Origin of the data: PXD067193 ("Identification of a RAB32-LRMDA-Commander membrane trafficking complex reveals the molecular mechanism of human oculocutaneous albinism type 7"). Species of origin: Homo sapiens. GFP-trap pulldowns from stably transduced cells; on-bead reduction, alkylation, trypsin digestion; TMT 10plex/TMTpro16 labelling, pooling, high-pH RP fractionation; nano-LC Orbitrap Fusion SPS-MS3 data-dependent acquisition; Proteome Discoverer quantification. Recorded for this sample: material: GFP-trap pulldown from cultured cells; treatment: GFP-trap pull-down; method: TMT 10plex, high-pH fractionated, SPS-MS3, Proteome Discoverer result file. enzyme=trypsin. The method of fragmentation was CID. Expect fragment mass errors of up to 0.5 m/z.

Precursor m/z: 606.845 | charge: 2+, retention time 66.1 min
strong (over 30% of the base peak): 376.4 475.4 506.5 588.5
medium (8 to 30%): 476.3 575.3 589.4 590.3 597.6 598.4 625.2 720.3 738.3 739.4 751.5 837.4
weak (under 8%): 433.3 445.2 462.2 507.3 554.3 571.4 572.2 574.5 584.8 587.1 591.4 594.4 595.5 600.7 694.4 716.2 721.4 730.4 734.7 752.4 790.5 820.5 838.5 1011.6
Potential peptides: {"SNPYYIVK[+229.1629]": "firm"}
Elemental formula: C55[13C]4H90N11[15N]O15; Calculated monoisotopic mass: 1211.6753 Da; Intensity explained: 73%; Bonds covered: 5 of 7; Organism: Homo sapiens; Observed mass: 1211.675 Da; Residues the ladder does not order: S1-N2, P3-Y4
Ion assignments:
y1	376.4
y2	475.4
y3	588.5
y4	751.5
y6	1011.6
y6^2	506.5
b4	462.2
b5	625.2
b6	738.3
b7	837.4
y3-NH3	571.4
b4-NH3	445.2
b6-H2O	720.3
b7-NH3	820.5
parent-H2O^2	597.6
y2 13C	476.3
y3 13C	589.4
b6 13C	739.4
y4 13C	752.4
b7 13C	838.5